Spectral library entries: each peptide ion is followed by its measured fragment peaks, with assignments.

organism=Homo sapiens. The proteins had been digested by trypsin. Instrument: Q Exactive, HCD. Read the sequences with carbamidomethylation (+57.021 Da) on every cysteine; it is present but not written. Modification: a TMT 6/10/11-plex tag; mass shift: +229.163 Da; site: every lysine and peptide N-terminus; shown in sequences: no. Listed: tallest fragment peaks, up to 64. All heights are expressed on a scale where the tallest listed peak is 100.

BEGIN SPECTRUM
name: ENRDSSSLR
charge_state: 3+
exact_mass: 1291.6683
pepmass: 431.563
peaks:
156.113=5
157.061=4
158.093=27 = y1-NH3
167.055=5
173.129=6
175.119=87 = y1
195.077=11
208.953=12
210.951=4
212.103=5
230.170=43 = intact tag
244.093=4
248.180=11
271.175=4 = y2-NH3
288.203=6 = y2
315.183=13 = b3++
324.187=17
331.218=19 = a1
336.703=14
344.976=100
344.995=7
348.130=4
358.208=5 = y3-NH3
359.029=4
359.213=33 = b1
361.026=23
364.176=4
372.695=27 = b4++
375.235=25 = y3
376.276=4
410.583=27
415.037=4
437.280=4
445.730=6
450.720=6 = b6-H2O++
451.279=11
459.728=5 = b6++
462.268=21 = y4
467.739=24 = y8++
473.256=15 = b2
474.238=4
479.234=4
480.241=12
488.238=16
489.246=40
490.283=21
494.238=17 = b7-H2O++
503.244=24 = b7++
531.289=5 = y5-H2O
537.814=14
545.788=13
549.300=52 = y5
559.280=4
559.784=5 = b8++
560.770=5
568.280=16
568.782=22
612.332=11 = b3-NH3
646.314=5 = y6-H2O
664.328=29 = y6
727.355=17 = b4-NH3
796.379=4
844.006=4
917.447=5 = y8-NH3
END SPECTRUM
Conf.: 99%